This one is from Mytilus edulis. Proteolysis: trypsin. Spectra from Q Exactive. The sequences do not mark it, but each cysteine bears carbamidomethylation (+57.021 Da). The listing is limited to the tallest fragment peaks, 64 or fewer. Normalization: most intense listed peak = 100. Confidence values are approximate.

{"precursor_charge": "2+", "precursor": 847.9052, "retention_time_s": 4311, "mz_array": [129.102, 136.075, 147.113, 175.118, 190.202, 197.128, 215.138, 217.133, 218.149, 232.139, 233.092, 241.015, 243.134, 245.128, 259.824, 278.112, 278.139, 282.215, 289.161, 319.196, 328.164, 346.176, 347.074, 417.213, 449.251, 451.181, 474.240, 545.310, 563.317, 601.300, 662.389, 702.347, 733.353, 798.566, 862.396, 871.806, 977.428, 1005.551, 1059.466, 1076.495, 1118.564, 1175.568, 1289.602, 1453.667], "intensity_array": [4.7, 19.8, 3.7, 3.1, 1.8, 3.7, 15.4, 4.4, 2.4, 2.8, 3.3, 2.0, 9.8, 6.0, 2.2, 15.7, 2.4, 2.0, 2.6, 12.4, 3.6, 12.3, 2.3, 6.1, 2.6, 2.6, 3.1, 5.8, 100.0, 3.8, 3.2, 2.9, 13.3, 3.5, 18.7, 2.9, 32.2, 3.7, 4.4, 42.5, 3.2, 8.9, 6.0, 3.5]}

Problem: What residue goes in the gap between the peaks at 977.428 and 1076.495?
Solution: The interval measures 99.067 and matches valine (V), residue mass 99.068.

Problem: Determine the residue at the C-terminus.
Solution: Arginine (R).

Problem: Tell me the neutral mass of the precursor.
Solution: First m/z − 1.00728, then × 2: 1693.796 Da.

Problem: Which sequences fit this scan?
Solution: ELYNVVDEGNTTQGR, confident

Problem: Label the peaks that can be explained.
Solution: 136.075 Imm-Y, 175.118 y1, 215.138 a2, 232.139 y2, 243.134 b2, 278.112 int YN, 601.300 b5-H2O, 733.353 y7, 862.396 y8, 977.428 y9, 1059.466 y10-NH3, 1076.495 y10, 1175.568 y11, 1289.602 y12

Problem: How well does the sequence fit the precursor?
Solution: The m/z should be 847.9026 in theory, so the error is +3.0 ppm.

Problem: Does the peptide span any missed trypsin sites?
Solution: No missed cleavages.